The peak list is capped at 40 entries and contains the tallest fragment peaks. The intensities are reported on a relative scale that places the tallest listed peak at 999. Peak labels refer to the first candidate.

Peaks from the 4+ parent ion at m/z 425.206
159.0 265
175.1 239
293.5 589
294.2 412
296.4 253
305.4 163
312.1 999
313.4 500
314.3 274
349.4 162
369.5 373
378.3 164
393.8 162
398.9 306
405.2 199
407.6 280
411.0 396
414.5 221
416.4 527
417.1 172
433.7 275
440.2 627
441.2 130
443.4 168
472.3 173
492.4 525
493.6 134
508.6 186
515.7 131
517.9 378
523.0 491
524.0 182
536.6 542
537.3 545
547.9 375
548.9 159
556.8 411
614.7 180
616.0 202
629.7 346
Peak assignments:
159.0 immonium W
175.1 y1
312.1 y2
378.3 y5++
407.6 b6++
440.2 y3
441.2 y3 isotope
472.3 b7++
492.4 y7++
536.6 b8++
556.8 y8++
614.7 y9++
629.7 b9++
Sequence: [+57.0215]-RKEDEVEEWQHR
Probability: 55%
Lower-ranked matches: RK[+57.0215]EDEVEEWQHR (5%); RKED[+57.0215]EVEEWQHR (5%); something unlisted (35%)
Same sequence; the site is what is uncertain.

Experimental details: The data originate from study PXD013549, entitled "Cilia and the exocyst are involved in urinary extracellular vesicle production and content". The origin of the sample is Canis lupus familiaris. The study asks how the exocyst subunit Exoc5, needed for ciliogenesis, affects the number and protein content of extracellular vesicles released by kidney tubule (MDCK) cells. Vesicles from control, Exoc5 knockdown and EXOC5 overexpressing MDCK cells, each in triplicate, were analysed by shotgun proteomics. Sample conditions: strain: MDCK; material: extracellular vesicles from conditioned medium; medium: MEM with 5% exosome-depleted FBS; extract: ultracentrifugation pellet, tryptic digest. The proteins were cleaved with trypsin. The instrument used was LTQ Orbitrap Elite. Fragment tolerance: 0.5 m/z.